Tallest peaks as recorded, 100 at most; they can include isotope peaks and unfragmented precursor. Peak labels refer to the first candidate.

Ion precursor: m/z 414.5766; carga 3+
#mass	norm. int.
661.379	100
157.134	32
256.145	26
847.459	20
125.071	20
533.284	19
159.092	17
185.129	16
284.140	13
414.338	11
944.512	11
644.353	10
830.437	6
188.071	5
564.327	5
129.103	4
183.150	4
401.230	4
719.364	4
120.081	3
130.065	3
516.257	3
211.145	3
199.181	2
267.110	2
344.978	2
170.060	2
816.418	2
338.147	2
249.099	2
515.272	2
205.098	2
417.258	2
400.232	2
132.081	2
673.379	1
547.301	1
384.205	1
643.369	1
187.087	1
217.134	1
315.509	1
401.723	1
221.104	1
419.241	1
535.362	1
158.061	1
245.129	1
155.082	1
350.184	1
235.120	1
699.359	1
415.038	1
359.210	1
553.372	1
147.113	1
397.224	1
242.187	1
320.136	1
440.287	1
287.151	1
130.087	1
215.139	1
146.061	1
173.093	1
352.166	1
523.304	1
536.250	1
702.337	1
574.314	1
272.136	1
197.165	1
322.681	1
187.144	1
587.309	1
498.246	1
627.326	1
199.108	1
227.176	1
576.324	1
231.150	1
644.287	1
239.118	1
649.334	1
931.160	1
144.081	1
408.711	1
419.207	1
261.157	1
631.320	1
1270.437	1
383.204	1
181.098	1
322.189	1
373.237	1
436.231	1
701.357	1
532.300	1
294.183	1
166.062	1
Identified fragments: imm F (120.081) | y1-H2O (129.103) | y1-NH3 (130.087) | y1 (147.113) | a2 (157.134) | imm W (159.092) | int(LP-CO) (183.150) | b2 (185.129) | int(LL-CO) (199.181) | int(LP) (211.145) | int(PF-CO) (217.134) | int(LL) (227.176) | int(PF) (245.129) | int(PW-CO) (256.145) | y2 (261.157) | int(PW) (284.140) | y7 3+ (315.509) | y5-NH3 2+ (322.681) | int(LPW) (397.224) | y3-NH3 (400.232) | int(PFR) (401.230) | y3 (417.258) | int(PFRN) (515.272) | y4-NH3 (547.301) | y4 (564.327) | int(WPFR) (587.309) | y5-NH3 (644.353) | y5 (661.379) | y6-NH3 (830.437) | y6 (847.459) | y7 (944.512)
Putative peptide: ALLPWPFRNK (confidence 0.99)
Elemental formula: C61H92N16O12
Calculated mass: 1240.7081 Da
Precursor mass error: -0.1 ppm
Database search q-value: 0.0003
Protein match: TNF receptor-associated factor 1 (TRAF1, Q13077)
Position in protein: 335-344
Species: Homo sapiens

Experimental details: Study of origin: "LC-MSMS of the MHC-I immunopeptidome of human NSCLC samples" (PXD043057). The sample originates from Homo sapiens. Sample conditions: material: lung tumor tissue; clinical group: non-small cell lung carcinoma; extract: MHC class I immunoprecipitation (W6/32), eluted peptides. The workflow contained no protease digestion step. MS used: orbitrap.